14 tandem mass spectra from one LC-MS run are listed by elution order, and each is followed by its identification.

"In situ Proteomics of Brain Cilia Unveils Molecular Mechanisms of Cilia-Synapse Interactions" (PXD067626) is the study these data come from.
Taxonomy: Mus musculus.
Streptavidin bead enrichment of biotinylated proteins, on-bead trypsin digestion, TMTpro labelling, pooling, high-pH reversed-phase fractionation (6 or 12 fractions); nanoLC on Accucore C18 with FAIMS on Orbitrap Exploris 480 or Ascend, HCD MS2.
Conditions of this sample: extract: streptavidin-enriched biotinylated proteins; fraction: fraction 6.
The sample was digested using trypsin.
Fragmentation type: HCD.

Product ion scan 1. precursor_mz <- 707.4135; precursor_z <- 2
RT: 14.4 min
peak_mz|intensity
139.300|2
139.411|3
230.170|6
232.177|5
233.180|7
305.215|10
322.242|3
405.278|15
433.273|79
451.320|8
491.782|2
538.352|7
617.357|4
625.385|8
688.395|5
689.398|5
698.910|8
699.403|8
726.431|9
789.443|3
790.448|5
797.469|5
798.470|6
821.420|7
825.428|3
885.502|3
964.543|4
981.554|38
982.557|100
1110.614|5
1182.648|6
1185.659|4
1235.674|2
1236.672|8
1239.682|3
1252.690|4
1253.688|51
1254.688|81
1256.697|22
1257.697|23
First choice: (tmtpro)-QPSATSSK(tmtpro) [confident, 99%]
Calculated monoisotopic mass: 1412.8120 Da | Explained intensity: 33% | Order taken from the database: P2-S3
What each peak is:
y(1) 451.320
y(2) 538.352
y(3) 625.385
y(4) 726.431
y(5) 797.469
y(7) 981.554
b(1) 433.273
b(3) 617.357
b(4) 688.395
b(5) 789.443
a(1) 405.278
intact tag 305.215

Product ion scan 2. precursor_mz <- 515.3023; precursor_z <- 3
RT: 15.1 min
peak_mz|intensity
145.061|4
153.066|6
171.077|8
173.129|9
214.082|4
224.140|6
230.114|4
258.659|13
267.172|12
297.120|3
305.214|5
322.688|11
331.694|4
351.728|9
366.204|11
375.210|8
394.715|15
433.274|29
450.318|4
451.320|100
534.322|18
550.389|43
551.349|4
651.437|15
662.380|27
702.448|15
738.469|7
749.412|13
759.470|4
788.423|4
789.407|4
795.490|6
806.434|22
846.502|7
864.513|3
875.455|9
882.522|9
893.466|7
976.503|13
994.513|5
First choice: (tmtpro)-QTQSGSTVK(tmtpro) [confident, 99%]
Calculated monoisotopic mass: 1542.8863 Da | Explained intensity: 69% | Order taken from the database: none
What each peak is:
y(1) 451.320
y(2) 550.389
y(3) 651.437
y(4) 738.469
y(5) 795.490
y(6) 882.522
b(1) 433.274
b(2) 534.322
b(3) 662.380
b(4) 749.412
b(5) 806.434
b(6) 893.466
b(7) 994.513
y(6)-H2O 864.513
b(5)-H2O 788.423
b(5)-NH3 789.407
b(6)-H2O 875.455
b(7)-H2O 976.503
SG internal 145.061
TQ internal 230.114
intact tag 305.214

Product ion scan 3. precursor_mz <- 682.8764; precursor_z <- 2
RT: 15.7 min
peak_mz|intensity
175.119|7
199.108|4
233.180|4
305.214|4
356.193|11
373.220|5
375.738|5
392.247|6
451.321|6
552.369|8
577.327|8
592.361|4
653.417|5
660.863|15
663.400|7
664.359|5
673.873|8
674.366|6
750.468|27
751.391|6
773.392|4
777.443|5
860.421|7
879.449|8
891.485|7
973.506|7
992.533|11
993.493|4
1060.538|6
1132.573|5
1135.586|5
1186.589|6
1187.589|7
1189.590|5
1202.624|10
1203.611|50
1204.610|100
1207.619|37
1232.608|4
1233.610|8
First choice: (tmtpro)-SLSANNTPTR [confident, 99%]
Calculated monoisotopic mass: 1363.7380 Da | Explained intensity: 22% | Order taken from the database: P8-T9
What each peak is:
y(1) 175.119
y(3) 373.220
y(7) 773.392
y(8) 860.421
y(9) 973.506
b(1) 392.247
b(3) 592.361
b(4) 663.400
b(5) 777.443
b(6) 891.485
b(7) 992.533
y(3)-NH3 356.193
prec-H2O^2+ 673.873
prec-NH3^2+ 674.366
intact tag 305.214

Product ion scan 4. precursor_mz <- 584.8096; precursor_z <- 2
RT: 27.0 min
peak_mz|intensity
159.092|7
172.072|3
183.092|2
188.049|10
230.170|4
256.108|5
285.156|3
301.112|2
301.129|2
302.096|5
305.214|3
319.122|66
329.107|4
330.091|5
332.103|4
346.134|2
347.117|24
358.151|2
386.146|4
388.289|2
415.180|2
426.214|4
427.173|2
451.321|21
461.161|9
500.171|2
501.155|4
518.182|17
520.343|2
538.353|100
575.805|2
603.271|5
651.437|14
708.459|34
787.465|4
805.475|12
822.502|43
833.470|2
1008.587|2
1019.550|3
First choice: C(cam)WNGISK(tmtpro) [confident, 99%]
Calculated monoisotopic mass: 1167.6031 Da | Explained intensity: 85% | Order taken from the database: none
What each peak is:
y(1) 451.321
y(2) 538.353
y(3) 651.437
y(4) 708.459
y(5) 822.502
y(6) 1008.587
b(2) 347.117
b(3) 461.161
b(4) 518.182
y(2)-H2O 520.343
y(5)-NH3 805.475
b(2)-H2O 329.107
b(4)-H2O 500.171
b(4)-NH3 501.155
a(2) 319.122
prec-H2O^2+ 575.805
NG internal 172.072
NGI internal 285.156
WN internal 301.129
WNG internal 358.151
imm. W 159.092
intact tag 305.214

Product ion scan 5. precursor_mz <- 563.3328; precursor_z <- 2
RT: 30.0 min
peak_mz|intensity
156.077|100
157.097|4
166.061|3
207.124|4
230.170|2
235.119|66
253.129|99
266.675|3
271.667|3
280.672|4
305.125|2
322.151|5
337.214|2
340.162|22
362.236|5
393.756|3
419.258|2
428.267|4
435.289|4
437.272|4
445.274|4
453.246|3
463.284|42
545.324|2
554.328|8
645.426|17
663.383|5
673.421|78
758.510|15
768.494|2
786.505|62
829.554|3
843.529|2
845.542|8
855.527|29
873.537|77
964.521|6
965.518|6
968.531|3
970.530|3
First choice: (tmtpro)-GTPLISPH [confident, 99%]
Calculated monoisotopic mass: 1124.6514 Da | Explained intensity: 91% | Order taken from the database: P3-L4
What each peak is:
y(1) 156.077
y(2) 253.129
y(3) 340.162
y(4) 453.246
y(6) 663.383
b(1) 362.236
b(2) 463.284
b(4) 673.421
b(5) 786.505
b(6) 873.537
y(2)-H2O 235.119
y(3)-H2O 322.151
b(2)-H2O 445.274
b(5)-H2O 768.494
b(6)-H2O 855.527
a(2) 435.289
a(4) 645.426
a(5) 758.510
a(6) 845.542
prec-H2O^2+ 554.328

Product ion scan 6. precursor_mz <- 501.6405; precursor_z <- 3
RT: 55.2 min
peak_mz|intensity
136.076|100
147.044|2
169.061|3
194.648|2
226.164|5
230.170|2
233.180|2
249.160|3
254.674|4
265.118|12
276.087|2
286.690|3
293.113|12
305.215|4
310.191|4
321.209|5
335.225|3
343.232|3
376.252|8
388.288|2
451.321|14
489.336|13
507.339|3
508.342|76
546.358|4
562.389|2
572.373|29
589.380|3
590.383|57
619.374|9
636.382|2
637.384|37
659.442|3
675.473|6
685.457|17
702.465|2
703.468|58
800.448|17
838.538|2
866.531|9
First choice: (tmtpro)-ALTIYEGK(tmtpro) [confident, 99%]
Calculated monoisotopic mass: 1501.9001 Da | Explained intensity: 91% | Order taken from the database: none
What each peak is:
y(1) 451.321
y(1)^2+ 226.164
y(2) 508.342
y(2)^2+ 254.674
y(3) 637.384
y(4) 800.448
b(1) 376.252
b(2) 489.336
b(3) 590.383
b(4) 703.468
b(5) 866.531
y(3)-H2O 619.374
y(3)-H2O^2+ 310.191
b(3)-H2O 572.373
b(4)-H2O 685.457
a(3) 562.389
a(4) 675.473
a(5) 838.538
YE-CO internal 265.118
YE internal 293.113
imm. Y 136.076
intact tag 305.215

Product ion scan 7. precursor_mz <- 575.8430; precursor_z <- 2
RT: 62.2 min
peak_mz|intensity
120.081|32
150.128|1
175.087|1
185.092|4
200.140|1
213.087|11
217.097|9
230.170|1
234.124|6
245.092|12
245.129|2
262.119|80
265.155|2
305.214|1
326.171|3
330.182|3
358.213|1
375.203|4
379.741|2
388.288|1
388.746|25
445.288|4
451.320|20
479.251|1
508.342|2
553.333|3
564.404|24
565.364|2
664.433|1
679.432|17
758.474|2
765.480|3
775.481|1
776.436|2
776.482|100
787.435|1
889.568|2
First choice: FNIPDLK(tmtpro) [confident, 98%]
Calculated monoisotopic mass: 1149.6718 Da | Explained intensity: 90% | Order taken from the database: F1-N2
What each peak is:
y(1) 451.320
y(2) 564.404
y(3) 679.432
y(4) 776.482
y(4)^2+ 388.746
y(5) 889.568
y(5)^2+ 445.288
b(2) 262.119
b(3) 375.203
y(4)-H2O 758.474
y(4)-H2O^2+ 379.741
b(2)-NH3 245.092
a(2) 234.124
PD-CO internal 185.092
PD internal 213.087
IPD internal 326.171
imm. F 120.081
intact tag 305.214

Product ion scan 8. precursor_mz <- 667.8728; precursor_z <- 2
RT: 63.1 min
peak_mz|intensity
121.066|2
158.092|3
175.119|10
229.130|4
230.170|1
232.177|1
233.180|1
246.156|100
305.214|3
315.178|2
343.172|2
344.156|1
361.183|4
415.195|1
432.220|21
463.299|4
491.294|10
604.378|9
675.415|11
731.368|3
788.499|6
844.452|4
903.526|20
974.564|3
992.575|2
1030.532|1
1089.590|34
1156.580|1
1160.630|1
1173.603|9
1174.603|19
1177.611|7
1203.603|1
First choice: (tmtpro)-WLAIDAN(deam)AR [confident, 99%]
Calculated monoisotopic mass: 1333.7315 Da | Explained intensity: 85% | Order taken from the database: none
What each peak is:
y(1) 175.119
y(2) 246.156
y(3) 361.183
y(4) 432.220
y(7) 731.368
y(8) 844.452
b(1) 491.294
b(2) 604.378
b(3) 675.415
b(4) 788.499
b(5) 903.526
b(6) 974.564
b(7) 1089.590
b(8) 1160.630
y(1)-NH3 158.092
y(2)-NH3 229.130
y(3)-H2O 343.172
y(3)-NH3 344.156
y(4)-NH3 415.195
a(1) 463.299
intact tag 305.214

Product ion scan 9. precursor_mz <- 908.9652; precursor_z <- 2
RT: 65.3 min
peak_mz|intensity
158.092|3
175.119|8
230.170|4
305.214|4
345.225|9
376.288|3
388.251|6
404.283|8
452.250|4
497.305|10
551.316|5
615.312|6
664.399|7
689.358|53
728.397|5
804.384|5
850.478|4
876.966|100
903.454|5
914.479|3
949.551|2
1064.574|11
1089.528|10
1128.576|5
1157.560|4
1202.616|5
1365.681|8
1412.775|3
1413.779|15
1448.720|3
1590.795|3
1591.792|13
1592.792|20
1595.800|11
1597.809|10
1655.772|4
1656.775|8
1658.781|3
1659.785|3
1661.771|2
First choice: (tmtpro)-M(ox)YIWVDGTGEGLR [confident, 99%]
Calculated monoisotopic mass: 1815.9150 Da | Explained intensity: 66% | Order taken from the database: G7-E10, G11-L12
What each peak is:
y(1) 175.119
y(3) 345.225
y(7) 689.358
y(8) 804.384
y(9) 903.454
y(10) 1089.528
y(11) 1202.616
y(12) 1365.681
b(1) 452.250
b(2) 615.312
b(3) 728.397
b(4) 914.479
b(6) 1128.576
y(1)-NH3 158.092
b(2)-CH4SO 551.316
b(3)-CH4SO 664.399
b(4)-CH4SO 850.478
b(5)-CH4SO 949.551
b(6)-CH4SO 1064.574
prec-CH4SO^2+ 876.966
intact tag 305.214

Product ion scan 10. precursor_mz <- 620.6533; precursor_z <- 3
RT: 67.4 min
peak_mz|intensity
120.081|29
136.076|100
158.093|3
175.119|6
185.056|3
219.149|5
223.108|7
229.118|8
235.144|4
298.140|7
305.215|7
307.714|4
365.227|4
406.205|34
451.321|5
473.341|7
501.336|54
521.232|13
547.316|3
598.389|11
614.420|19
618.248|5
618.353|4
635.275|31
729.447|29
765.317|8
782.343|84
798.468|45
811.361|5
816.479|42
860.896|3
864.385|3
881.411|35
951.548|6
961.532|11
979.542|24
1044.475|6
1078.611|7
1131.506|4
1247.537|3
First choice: (tmtpro)-PVLDSYVFNDGSSR [confident, 99%]
Calculated monoisotopic mass: 1858.9386 Da | Explained intensity: 90% | Order taken from the database: P1-V2, G11-S13
What each peak is:
y(1) 175.119
y(4) 406.205
y(5) 521.232
y(6) 635.275
y(7) 782.343
y(8) 881.411
y(9) 1044.475
y(10) 1131.506
b(2) 501.336
b(3) 614.420
b(4) 729.447
b(5) 816.479
b(6) 979.542
b(7) 1078.611
y(1)-NH3 158.093
y(6)-NH3 618.248
y(7)-NH3 765.317
y(8)-NH3 864.385
b(5)-H2O 798.468
b(6)-H2O 961.532
a(2) 473.341
a(6) 951.548
LD internal 229.118
imm. F 120.081
imm. Y 136.076
intact tag 305.215

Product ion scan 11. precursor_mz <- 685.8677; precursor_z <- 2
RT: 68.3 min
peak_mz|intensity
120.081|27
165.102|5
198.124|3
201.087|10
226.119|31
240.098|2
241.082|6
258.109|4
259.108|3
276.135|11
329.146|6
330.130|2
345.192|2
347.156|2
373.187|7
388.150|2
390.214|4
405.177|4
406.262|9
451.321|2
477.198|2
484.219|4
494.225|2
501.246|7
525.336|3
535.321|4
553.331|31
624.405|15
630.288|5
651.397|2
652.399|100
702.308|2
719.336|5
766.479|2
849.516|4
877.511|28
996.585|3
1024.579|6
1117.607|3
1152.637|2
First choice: (tmtpro)-TFVPQFQEA [confident, 99%]
Calculated monoisotopic mass: 1369.7203 Da | Explained intensity: 91% | Order taken from the database: P4-Q5, E8-A9
What each peak is:
y(3) 347.156
y(4) 494.225
y(6) 719.336
b(1) 406.262
b(2) 553.331
b(3) 652.399
b(5) 877.511
b(6) 1024.579
b(7) 1152.637
y(2)-H2O 201.087
y(3)-H2O 329.146
y(3)-NH3 330.130
y(4)-NH3 477.198
y(6)-NH3 702.308
b(2)-H2O 535.321
a(2) 525.336
a(3) 624.405
a(5) 849.516
a(6) 996.585
PQ-CO internal 198.124
PQ internal 226.119
QE-H2O internal 240.098
QE internal 258.109
QF internal 276.135
PQF internal 373.187
FQE internal 405.177
PQFQ internal 501.246
PQFQE internal 630.288
imm. F 120.081

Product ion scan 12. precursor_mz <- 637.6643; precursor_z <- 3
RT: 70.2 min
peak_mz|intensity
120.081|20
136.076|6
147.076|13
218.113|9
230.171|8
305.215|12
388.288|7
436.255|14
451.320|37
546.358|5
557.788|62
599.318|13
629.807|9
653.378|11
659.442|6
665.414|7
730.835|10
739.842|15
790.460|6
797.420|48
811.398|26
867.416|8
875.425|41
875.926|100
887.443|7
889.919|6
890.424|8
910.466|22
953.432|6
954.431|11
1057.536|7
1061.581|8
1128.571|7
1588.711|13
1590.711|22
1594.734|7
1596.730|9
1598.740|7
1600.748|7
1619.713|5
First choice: (tmtpro)-MFVDLNPDSDK(tmtpro) + a sodium ion in place of a proton (+21.982 Da) (site open) [probable, 90%]
What each peak is:
y(1) 451.320
y(3) 653.378
y(5) 887.443
y(7)^2+ 557.788
b(1) 436.255
b(4) 797.420
imm. F 120.081
intact tag 305.215

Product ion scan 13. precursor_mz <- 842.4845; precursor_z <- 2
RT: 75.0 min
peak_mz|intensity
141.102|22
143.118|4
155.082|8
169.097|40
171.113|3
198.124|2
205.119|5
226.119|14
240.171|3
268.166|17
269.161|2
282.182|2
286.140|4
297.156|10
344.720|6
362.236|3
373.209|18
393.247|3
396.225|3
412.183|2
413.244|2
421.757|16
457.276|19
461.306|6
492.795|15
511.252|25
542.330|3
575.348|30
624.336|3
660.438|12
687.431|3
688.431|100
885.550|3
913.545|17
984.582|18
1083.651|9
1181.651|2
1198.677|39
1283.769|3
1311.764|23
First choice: (tmtpro)-GVNLPGAAVDLPAVS [confident, 99%]
Calculated monoisotopic mass: 1682.9528 Da | Explained intensity: 85% | Order taken from the database: P5-A7, P12-A13, V14-S15
What each peak is:
y(2) 205.119
y(4) 373.209
b(1) 362.236
b(2) 461.306
b(3) 575.348
b(4) 688.431
b(7) 913.545
b(8) 984.582
b(9) 1083.651
b(10) 1198.677
b(11) 1311.764
b(10)-NH3 1181.651
a(4) 660.438
a(7) 885.550
a(11) 1283.769
PA-CO internal 141.102
AV-CO internal 143.118
PG internal 155.082
PA internal 169.097
AV internal 171.113
PGA internal 226.119
LPG internal 268.166
LPA internal 282.182
AVD internal 286.140
PGAA internal 297.156
PGAAV internal 396.225
PGAAVD internal 511.252

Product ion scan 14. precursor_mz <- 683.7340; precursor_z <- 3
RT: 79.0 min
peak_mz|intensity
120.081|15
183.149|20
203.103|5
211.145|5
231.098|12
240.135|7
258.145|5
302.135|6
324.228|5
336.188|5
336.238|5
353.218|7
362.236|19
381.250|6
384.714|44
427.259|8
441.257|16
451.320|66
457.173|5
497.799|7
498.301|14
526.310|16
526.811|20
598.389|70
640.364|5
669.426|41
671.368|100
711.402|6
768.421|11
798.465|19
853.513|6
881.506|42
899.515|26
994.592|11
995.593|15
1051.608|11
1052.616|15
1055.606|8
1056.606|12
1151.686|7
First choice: (tmtpro)-GPPDPILGVTEAFK(tmtpro) [confident, 99%]
Calculated monoisotopic mass: 2048.1803 Da | Explained intensity: 74% | Order taken from the database: P2-D4
What each peak is:
y(1) 451.320
y(2) 598.389
y(3) 669.426
y(4) 798.465
y(5) 899.515
y(7) 1055.606
b(1) 362.236
b(4) 671.368
b(5) 768.421
b(6) 881.506
b(7) 994.592
b(8) 1051.608
y(5)-H2O^2+ 441.257
a(6) 853.513
PI-CO internal 183.149
TE-CO internal 203.103
PI internal 211.145
TE internal 231.098
GVT-H2O internal 240.135
GVT internal 258.145
TEA internal 302.135
PIL internal 324.228
PILG internal 381.250
imm. F 120.081